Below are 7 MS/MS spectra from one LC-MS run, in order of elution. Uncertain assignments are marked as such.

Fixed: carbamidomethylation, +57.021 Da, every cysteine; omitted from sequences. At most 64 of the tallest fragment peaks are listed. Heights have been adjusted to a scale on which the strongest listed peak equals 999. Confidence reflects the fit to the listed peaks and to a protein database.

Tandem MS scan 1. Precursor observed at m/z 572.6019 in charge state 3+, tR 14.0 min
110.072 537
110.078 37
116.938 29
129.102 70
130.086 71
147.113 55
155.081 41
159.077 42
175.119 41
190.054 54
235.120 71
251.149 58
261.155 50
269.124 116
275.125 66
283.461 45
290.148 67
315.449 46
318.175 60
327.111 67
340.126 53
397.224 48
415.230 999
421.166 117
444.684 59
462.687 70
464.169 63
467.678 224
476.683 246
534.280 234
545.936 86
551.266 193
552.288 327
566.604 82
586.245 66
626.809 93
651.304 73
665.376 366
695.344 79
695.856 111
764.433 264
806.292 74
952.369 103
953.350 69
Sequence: [Acetyl]-M[Oxidation]HHGESSQVLHPGNK (99%)
Explained intensity: 77%
Marked peaks: 110.072: Imm-H; 129.102: y1-H2O; 130.086: y1-NH3; 147.113: y1; 155.081: int. PG; 190.054: b1; 235.120: int. HP; 251.149: int. LH; 261.155: y2; 269.124: int. PGN; 275.125: int. HH; 318.175: y3; 327.111: b2; 415.230: y4; 464.169: b3; 467.678: b8-H2O^2; 476.683: b8^2; 551.266: prec-CH4SO^3; 552.288: y5; 566.604: prec-H2O^3; 626.809: y12^2; 665.376: y6; 695.344: y13^2; 764.433: y7; 806.292: b7-H2O; 952.369: b8

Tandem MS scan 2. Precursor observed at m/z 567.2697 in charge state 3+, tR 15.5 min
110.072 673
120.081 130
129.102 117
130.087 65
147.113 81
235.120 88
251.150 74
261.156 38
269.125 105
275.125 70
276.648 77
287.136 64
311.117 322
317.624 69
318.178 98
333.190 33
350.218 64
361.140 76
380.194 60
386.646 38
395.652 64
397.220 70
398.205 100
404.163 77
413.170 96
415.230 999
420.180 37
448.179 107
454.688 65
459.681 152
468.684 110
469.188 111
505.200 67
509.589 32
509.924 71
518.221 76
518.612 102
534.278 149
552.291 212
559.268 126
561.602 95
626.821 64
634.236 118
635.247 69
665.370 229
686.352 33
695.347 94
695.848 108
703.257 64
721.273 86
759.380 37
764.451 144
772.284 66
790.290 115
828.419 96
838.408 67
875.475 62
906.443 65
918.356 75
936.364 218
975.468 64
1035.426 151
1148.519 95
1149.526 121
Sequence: [Acetyl]-MHHGESSQVLHPGNK (99%)
Explained intensity: 81%
Marked peaks: 110.072: Imm-H; 129.102: y1-H2O; 130.087: y1-NH3; 147.113: y1; 235.120: int. HP; 251.150: int. LH; 261.156: y2; 269.125: int. PGN; 275.125: int. HH; 276.648: y5^2; 311.117: b2; 317.624: b5^2; 318.178: y3; 333.190: y6^2; 350.218: int. VLH; 361.140: b6^2; 395.652: b7-H2O^2; 397.220: y4-H2O; 398.205: y4-NH3; 415.230: y4; 420.180: a3; 448.179: b3; 459.681: b8-H2O^2; 468.684: b8^2; 469.188: b8^2 isotope; 505.200: b4; 509.589: y14^3; 518.221: b9^2; 552.291: y5; 561.602: prec-NH3^3; 626.821: y12^2; 634.236: b5; 665.370: y6; 686.352: y13-H2O^2; 695.347: y13^2; 695.848: y13^2 isotope; 703.257: b6-H2O; 721.273: b6; 764.451: y7; 790.290: b7-H2O; 875.475: y8-NH3; 918.356: b8-H2O; 936.364: b8; 1035.426: b9; 1148.519: b10; 1149.526: b10 isotope

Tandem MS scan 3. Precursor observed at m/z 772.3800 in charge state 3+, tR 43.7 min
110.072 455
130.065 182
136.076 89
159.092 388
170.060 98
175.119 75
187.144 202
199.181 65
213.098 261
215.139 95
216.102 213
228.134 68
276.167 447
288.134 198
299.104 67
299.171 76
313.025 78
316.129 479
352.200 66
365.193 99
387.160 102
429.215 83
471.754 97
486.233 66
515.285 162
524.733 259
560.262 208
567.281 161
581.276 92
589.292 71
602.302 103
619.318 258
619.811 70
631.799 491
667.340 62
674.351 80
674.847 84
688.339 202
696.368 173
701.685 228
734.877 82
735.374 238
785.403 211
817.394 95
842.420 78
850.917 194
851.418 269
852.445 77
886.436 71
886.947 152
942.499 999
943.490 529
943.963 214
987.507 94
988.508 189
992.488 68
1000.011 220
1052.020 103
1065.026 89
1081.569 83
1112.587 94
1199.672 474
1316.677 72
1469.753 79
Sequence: WELNAMTTNSNISRPIVSSHG via the M+1 peak (60%); alternatively WELN[Deamidated]AMTTNSNISRPIVSSHG (25%)
Marked peaks for the first candidate: 110.072: Imm-H; 159.092: Imm-W; 213.098: y2; 288.134: a2; 299.171: int. LNA; 316.129: b2; 387.160: y4; 429.215: b3; 486.233: y5; 696.368: y7; 734.877: y14^2; 735.374: y14^2 isotope; 785.403: y15^2; 842.420: y16-NH3^2; 850.917: y16^2; 851.418: y16^2 isotope; 886.436: y17^2; 1000.011: y19^2

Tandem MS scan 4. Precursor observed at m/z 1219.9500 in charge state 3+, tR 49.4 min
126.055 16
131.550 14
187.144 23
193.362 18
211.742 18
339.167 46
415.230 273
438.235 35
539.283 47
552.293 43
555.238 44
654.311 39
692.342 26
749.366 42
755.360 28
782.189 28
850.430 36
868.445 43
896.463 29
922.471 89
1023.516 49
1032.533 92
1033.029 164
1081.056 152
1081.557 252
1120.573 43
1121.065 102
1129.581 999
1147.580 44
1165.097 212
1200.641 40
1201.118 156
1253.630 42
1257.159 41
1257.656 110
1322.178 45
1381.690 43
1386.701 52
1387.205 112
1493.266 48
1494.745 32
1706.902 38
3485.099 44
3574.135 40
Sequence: SEPSATVTIEELAAPPPPVLMHHGESSQVLHPGNK via the M+1 peak (55%); alternatively SEPSATVTIEELAAPPPPVLMHHGESSQ[Deamidated]VLHPGNK (5%)
Marked peaks for the first candidate: 415.230: y4; 438.235: y8-NH3^2; 552.293: y5; 555.238: b6-H2O; 654.311: b7-H2O; 755.360: b8-H2O; 868.445: b9-H2O; 1023.516: y19-H2O^2; 1032.533: y19^2; 1033.029: y19^2 isotope; 1081.056: y20^2; 1081.557: y20^2 isotope; 1120.573: y21-H2O^2; 1121.065: y21-NH3^2; 1129.581: y21^2; 1165.097: y22^2; 1257.159: y24^2; 1257.656: y24^2 isotope; 1381.690: b14-H2O; 1493.266: y28^2

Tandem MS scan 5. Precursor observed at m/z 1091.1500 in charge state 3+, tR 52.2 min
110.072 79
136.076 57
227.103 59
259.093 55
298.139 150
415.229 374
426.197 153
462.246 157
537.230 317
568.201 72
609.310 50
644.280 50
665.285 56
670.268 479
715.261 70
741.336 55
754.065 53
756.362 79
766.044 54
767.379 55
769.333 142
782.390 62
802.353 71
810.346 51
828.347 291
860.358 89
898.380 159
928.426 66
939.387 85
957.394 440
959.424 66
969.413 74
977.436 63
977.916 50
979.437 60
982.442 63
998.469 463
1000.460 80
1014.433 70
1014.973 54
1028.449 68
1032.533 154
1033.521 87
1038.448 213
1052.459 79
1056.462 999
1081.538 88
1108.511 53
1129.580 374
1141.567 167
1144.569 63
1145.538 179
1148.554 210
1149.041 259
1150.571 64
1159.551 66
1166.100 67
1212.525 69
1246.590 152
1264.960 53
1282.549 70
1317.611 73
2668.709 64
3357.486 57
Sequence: EGDHEFLEVPEAQ[Deamidated]EDVEATFPVHQPGNYS (55%); alternatively EGDHEFLEVPEAQEDVEATFPVHQPGNYS via the M+1 peak (35%)
Marked peaks for the first candidate: 110.072: Imm-H; 136.076: Imm-Y; 227.103: int. PE; 259.093: int. Q[Deamidated]E; 298.139: int. PEA; 462.246: int. PVHQ; 537.230: y5; 568.201: b5; 665.285: y6; 715.261: b6; 802.353: y7; 810.346: b7-H2O; 828.347: b7; 939.387: b8-H2O; 957.394: b8; 969.413: b17-NH3^2; 977.916: b17^2; 998.469: y9; 1038.448: b9-H2O; 1056.462: b9; 1108.511: y20^2; 1145.538: y10; 1149.041: y21-H2O^2; 1246.590: y11; 1282.549: b11; 1317.611: y12

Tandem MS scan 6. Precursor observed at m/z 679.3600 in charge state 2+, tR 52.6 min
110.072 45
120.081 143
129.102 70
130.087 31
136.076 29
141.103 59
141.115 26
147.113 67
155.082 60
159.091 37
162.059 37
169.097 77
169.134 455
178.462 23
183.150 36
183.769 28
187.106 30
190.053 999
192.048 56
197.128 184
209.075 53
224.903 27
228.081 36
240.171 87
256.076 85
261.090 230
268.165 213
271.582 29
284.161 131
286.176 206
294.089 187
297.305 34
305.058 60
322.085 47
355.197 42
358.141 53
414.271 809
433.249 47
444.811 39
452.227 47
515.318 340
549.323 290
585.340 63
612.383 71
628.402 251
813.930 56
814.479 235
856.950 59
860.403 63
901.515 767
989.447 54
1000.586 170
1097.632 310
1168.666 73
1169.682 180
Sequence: [Acetyl]-M[Oxidation]APVSWITPGLK (99%)
Explained intensity: 76%
Marked peaks: 129.102: y1-H2O; 130.087: y1-NH3; 141.103: int. AP-CO; 147.113: y1; 155.082: int. PG; 159.091: Imm-W; 162.059: a1; 169.097: int. AP; 169.134: int. PV-CO; 187.106: int. VS; 190.053: b1; 197.128: int. PV; 261.090: b2; 268.165: int. APV; 284.161: int. PVS; 355.197: int. APVS; 358.141: b3; 414.271: y4; 515.318: y5; 549.323: y10^2; 628.402: y6; 814.479: y7; 901.515: y8; 1000.586: y9; 1097.632: y10; 1168.666: y11

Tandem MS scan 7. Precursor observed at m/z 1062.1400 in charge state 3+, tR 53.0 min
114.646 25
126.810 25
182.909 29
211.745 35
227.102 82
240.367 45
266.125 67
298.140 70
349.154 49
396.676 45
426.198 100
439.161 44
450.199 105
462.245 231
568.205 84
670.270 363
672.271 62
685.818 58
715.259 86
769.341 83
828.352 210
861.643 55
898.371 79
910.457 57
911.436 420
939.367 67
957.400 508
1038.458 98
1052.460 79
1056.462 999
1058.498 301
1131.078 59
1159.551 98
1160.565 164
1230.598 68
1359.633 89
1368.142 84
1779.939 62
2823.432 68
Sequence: EGDHEFLEVPEAQ[Deamidated]EDVEATFPVHQPGNY (45%); alternatively EGDHEFLEVPEAQEDVEATFPVHQPGNY via the M+1 peak (40%)
Marked peaks for the first candidate: 227.102: int. PE; 266.125: int. HQ; 298.140: int. PEA; 439.161: b4; 450.199: y4; 462.245: int. PVHQ; 568.205: b5; 715.259: b6; 828.352: b7; 911.436: y8; 939.367: b8-H2O; 957.400: b8; 1038.458: b9-H2O; 1056.462: b9; 1058.498: y9; 1159.551: y10; 1230.598: y11; 1359.633: y12

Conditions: The sample analysed here came from Homo sapiens. The fragmentation method was HCD.